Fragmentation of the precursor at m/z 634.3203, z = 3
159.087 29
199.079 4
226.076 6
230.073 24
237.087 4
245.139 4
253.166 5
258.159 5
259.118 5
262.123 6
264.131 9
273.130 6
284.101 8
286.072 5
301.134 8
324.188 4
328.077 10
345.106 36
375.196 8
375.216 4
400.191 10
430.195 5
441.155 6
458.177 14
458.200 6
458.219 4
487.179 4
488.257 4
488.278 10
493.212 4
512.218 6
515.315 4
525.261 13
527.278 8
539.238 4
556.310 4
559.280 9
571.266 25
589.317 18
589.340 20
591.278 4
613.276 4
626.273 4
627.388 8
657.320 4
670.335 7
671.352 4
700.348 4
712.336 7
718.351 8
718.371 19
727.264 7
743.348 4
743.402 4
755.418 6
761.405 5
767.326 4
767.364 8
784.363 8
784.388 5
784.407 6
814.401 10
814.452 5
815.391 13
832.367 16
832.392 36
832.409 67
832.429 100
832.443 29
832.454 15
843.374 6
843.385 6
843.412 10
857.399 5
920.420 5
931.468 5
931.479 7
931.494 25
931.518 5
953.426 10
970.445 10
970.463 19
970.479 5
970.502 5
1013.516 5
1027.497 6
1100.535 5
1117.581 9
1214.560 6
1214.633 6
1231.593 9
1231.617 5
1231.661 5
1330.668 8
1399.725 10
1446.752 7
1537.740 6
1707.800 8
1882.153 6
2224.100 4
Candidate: NDDIIVNWVNETLREA
Match probability: 99%
Mods: none | Error: +3.4 ppm | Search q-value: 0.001 | Residues the ladder does not order: N1-D2, R14-A16
Annotated peaks:
b2 230.073
b3-NH3 328.077
b3 345.106
y3 375.196
internal VNW 400.191
a4 430.195
b4-NH3 441.155
b4 458.177
internal NETL 458.219
y4 488.278
y9++ 559.280
b5 571.266
y5 589.340
y11-NH3++ 657.320
b6 670.335
y6-H2O 700.348
y6 718.371
b7-NH3 767.364
b7 784.388
y7-H2O 814.401
y7-NH3 815.391
y7 832.409
y8 931.479
b8-NH3 953.426
b8 970.463
y9-NH3 1100.535
y9 1117.581
y10-NH3 1214.560
y10 1231.617
y11 1330.668

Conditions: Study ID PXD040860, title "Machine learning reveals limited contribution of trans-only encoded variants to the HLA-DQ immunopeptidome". The specimen is from Homo sapiens. Conditions of this sample: run type: fraction series; strain: IHW09013; material: HLA-homozygous B lymphoblastoid cells; medium: RPMI with 15% fetal bovine serum and sodium pyruvate; extract: HLA-DQ-bound peptides (SPVL3 antibody affinity eluate); fraction: RP-HPLC fraction 28. Was there a digestion step? No, the peptides were measured without protease treatment. Which instrument? TripleTOF 5600.